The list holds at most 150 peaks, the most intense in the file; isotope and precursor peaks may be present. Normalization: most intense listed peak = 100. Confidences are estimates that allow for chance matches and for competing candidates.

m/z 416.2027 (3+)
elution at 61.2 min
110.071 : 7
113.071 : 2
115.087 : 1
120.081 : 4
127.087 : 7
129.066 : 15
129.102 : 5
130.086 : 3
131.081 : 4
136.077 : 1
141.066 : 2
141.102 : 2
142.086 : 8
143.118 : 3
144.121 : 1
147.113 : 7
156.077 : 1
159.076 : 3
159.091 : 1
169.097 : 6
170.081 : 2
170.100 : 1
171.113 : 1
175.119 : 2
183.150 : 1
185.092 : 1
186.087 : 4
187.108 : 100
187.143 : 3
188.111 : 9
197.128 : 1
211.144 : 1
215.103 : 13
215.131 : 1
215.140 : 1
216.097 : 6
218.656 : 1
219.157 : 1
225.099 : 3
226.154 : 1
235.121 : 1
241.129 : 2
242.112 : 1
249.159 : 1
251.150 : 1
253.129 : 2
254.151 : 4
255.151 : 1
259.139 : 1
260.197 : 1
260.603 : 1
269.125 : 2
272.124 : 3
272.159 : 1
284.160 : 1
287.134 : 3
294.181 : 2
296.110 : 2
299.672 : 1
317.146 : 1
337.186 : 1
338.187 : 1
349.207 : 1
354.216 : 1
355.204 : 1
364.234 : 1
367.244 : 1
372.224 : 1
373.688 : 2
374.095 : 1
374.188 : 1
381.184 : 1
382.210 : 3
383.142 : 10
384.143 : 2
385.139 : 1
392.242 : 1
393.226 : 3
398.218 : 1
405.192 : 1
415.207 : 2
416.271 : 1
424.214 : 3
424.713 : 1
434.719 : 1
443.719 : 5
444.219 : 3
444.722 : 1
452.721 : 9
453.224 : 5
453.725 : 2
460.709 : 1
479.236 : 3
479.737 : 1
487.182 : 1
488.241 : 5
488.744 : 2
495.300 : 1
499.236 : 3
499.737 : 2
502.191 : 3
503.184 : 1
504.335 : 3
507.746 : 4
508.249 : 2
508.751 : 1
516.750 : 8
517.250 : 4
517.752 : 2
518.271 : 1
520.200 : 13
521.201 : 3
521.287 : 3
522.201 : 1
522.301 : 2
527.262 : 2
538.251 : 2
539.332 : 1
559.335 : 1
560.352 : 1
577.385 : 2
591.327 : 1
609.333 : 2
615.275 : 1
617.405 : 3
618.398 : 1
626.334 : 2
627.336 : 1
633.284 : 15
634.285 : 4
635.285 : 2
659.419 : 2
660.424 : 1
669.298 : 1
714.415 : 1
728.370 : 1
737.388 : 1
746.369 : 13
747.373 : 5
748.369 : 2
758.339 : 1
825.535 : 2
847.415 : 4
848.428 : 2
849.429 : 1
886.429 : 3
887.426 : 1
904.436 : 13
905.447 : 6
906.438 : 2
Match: DVGAGTLLHSC[+45.9877]K (secure)
Mods: methylthio (MMTS) blocking on C11 | Error: +1.4 ppm | Matched intensity: 72% | Backbone bonds with an ion: 10 of 11 | Measured neutral mass: 1245.586 Da | Stretches of unproven order: D1-V2
Fragment matches:
187.108 a2+
633.284 y5+
129.066 int GA
904.436 y8+
215.103 b2+
520.200 y4+
746.369 y6+
383.142 y3+
452.721 y8++
188.111 a2+ isotope
516.750 y10++
147.113 y1+
110.071 imm(H)
905.447 y8+ isotope
443.719 y8-H2O++
453.224 y8++ isotope
747.373 y6+ isotope
129.102 y1-H2O+
488.241 y9++
847.415 y7+
131.081 int GT-CO
517.250 y10++ isotope
634.285 y5+ isotope
186.087 int GAG
507.746 y10-H2O++
254.151 int GTL-H2O
225.099 int HS
287.134 int GAGT
521.201 y4+ isotope
424.214 y7++
187.143 int TL-CO
272.124 b3+
502.191 y4-H2O+
130.086 y1-NH3+
479.236 y9-H2O++
444.219 y8-H2O++ isotope
886.429 y8-H2O+
159.076 int GT
488.744 y9++ isotope
508.249 y10-H2O++ isotope
453.725 y8++ 2nd isotope
296.110 y2+
141.066 int GT-H2O
517.752 y10++ 2nd isotope
635.285 y5+ 2nd isotope
384.143 y3+ isotope
373.688 y6++
251.150 int LH
887.426 y8-H2O+ isotope
444.722 y8-H2O++ 2nd isotope
260.603 y4++
424.713 y7++ isotope
215.140 int TL
522.201 y4+ 2nd isotope
197.128 int TL-H2O
364.234 int LLH
479.737 y9-H2O++ isotope
615.275 y5-H2O+
255.151 int GTL-H2O isotope
508.751 y10-H2O++ 2nd isotope
272.159 int GTL
374.095 int HSC[+45.9877]
317.146 y5++
487.182 int LHSC[+45.9877]
374.188 y6++ isotope

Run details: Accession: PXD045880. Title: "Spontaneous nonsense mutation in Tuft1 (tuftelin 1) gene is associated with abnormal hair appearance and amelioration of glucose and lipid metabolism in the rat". Organism: Rattus norvegicus. Sample conditions: strain: BXH6 recombinant inbred; material: liver; genotype: Tuft1 nonsense mutant. Protein digestion was performed with trypsin. Acquisition details: instrument Orbitrap Exploris 480, fragmentation HCD.